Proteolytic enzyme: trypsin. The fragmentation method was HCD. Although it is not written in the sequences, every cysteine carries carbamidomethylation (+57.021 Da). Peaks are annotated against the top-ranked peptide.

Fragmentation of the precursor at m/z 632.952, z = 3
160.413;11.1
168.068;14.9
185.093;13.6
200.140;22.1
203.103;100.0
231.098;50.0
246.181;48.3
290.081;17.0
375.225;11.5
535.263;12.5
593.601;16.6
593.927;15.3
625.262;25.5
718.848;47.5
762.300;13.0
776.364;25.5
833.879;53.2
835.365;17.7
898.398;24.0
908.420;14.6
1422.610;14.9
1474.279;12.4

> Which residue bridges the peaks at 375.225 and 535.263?
Gap of 160.038 observed, consistent with residue mass 160.031 for cysteine (C) with carbamidomethylation.

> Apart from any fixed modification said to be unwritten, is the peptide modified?
No, nothing to report.

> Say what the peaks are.
  246.181 y(2)
  375.225 y(3)
  535.263 y(4)
  908.420 y(7)
  718.848 y(11)++
  776.364 y(12)++
  833.879 y(13)++
  898.398 y(14)++
  231.098 b(2)
  625.262 b(10)++
  203.103 a(2)
  290.081 CE internal

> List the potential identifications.
#1 TEDDKREDMEICEVK (prob. 99%)

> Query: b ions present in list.
b2 and b10.